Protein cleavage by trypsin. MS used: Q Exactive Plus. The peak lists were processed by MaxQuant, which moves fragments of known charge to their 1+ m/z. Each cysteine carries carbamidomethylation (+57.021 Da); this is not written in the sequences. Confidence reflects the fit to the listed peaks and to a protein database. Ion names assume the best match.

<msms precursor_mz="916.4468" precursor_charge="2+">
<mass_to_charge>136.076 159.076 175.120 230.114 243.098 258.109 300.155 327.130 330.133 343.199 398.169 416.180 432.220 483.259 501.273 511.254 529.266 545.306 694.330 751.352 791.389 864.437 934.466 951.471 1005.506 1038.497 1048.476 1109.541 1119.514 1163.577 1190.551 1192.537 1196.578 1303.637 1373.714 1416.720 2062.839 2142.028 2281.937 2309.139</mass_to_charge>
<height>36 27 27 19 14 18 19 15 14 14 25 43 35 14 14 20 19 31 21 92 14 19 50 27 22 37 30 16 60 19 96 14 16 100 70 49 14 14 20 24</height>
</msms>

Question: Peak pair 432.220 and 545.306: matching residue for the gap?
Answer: Between the peaks lies a gap of 113.086, matching leucine or isoleucine (L/I), for which the residue mass is 113.084.

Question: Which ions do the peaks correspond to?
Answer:
y4 432.220
y5 545.306
y9 1048.476
y10 1119.514
y11 1190.551
y12 1303.637
y13 1416.720
b2 159.076
b3 230.114
b5 416.180
b6 529.266
b4-H2O 327.130
b5-H2O 398.169
b6-H2O 511.254
a6 501.273
int AAN[Deamidated] 258.109
int N[Deamidated]AI 300.155

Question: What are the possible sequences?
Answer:
1. SAAN[Deamidated]AIIAACDEVLNNGK | strong, 95%

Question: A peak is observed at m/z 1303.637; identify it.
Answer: The ion y12 accounts for m/z 1303.637: the last 12 residues (IAACDEVLNNGK), charge 1+.